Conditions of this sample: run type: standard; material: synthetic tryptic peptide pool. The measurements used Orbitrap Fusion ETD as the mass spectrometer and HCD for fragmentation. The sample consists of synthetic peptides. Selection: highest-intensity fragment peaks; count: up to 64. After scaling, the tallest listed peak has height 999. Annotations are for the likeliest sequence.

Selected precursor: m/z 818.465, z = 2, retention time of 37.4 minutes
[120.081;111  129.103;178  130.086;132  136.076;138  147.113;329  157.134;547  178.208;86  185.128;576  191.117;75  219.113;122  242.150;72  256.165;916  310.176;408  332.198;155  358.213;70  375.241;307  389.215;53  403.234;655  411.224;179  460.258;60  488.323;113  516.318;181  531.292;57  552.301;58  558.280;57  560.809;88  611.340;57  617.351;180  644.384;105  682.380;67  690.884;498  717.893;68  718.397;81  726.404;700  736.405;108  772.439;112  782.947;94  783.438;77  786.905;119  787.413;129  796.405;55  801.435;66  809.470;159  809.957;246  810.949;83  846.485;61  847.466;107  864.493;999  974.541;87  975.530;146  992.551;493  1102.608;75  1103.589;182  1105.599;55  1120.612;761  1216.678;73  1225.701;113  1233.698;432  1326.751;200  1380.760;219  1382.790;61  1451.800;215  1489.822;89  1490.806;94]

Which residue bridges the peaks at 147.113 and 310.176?
The residue matching the gap of 163.063 is tyrosine (Y), residue mass 163.063.

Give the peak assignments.
147.113 is y1 +K; 310.176 is y2 +Y; 411.224 is y3 +T; 611.340 is y5 +SL; 864.493 is y7 +PR; 992.551 is y8 +Q; 1120.612 is y9 +Q; 560.809 is y9^2+; 1233.698 is y10 +L; 617.351 is y10^2+; 1380.760 is y11 +F; 690.884 is y11^2+; 1451.800 is y12 +A; 726.404 is y12^2+; 782.947 is y13^2+ +I; 185.128 is b2 +AI; 256.165 is b3 +A; 403.234 is b4 +F; 516.318 is b5 +L; 772.439 is b7 +QQ; 1225.701 is b11; 1326.751 is b12 +T; 1489.822 is b13 +Y; 129.103 is y1-H2O; 130.086 is y1-NH3; 846.485 is y7-H2O; 847.466 is y7-NH3; 974.541 is y8-H2O; 975.530 is y8-NH3; 1102.608 is y9-H2O; 1103.589 is y9-NH3; 552.301 is y9-NH3^2+; 1216.678 is y10-NH3; 717.893 is y12-NH3^2+; 736.405 is b13-H2O^2+; 157.134 is a2; 375.241 is a4; 488.323 is a5; 809.957 is precursor-NH3^2+; 191.117 is internal AF-CO; 219.113 is internal AF; 242.150 is internal LQ; 332.198 is internal IAF; 389.215 is internal FLQ; 460.258 is internal AFLQ; 718.397 is internal PRSLTY; 120.081 is immonium F; 136.076 is immonium Y; 783.438 is y13^2+ iso1; 1490.806 is b13 iso1

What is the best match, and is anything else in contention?
1) AIAFLQQPRSLTYK (almost certain)

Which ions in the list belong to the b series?
b2, b3, b4, b5, b7, b11, b12 and b13.